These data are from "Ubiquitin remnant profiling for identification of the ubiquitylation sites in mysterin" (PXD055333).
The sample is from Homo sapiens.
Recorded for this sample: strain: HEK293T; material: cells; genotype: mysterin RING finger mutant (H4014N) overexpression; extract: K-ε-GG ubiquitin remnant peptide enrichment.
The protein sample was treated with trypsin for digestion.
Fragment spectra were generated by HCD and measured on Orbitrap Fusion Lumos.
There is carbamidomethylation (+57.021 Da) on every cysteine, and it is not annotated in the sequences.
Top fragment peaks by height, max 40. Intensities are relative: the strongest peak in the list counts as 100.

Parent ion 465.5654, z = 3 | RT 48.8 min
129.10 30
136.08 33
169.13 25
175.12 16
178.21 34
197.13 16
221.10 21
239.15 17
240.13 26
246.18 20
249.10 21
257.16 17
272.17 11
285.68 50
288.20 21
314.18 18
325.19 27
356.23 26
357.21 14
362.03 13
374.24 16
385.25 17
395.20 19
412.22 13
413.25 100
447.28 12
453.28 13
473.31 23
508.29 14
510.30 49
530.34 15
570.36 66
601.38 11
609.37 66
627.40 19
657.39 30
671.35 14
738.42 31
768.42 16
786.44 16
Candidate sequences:
1. [Gln->pyro-Glu]-QHPFEDGAK[GG]LR (confidence 90%)
Modifications: cyclisation to pyroglutamate on the N-terminus and a diglycine remnant of ubiquitin on K9; Elemental formula: C61H91N19O19; Precursor mass error: +0.4 ppm; Matched intensity: 12%; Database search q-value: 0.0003; Order not fixed by the main ion series: Q1-H2, P3-G7
Peak labels: 175.12 (y1), 221.10 (a2), 249.10 (b2), 257.16 (y3-NH3 2+), 288.20 (y2), 530.34 (y3), 601.38 (y4)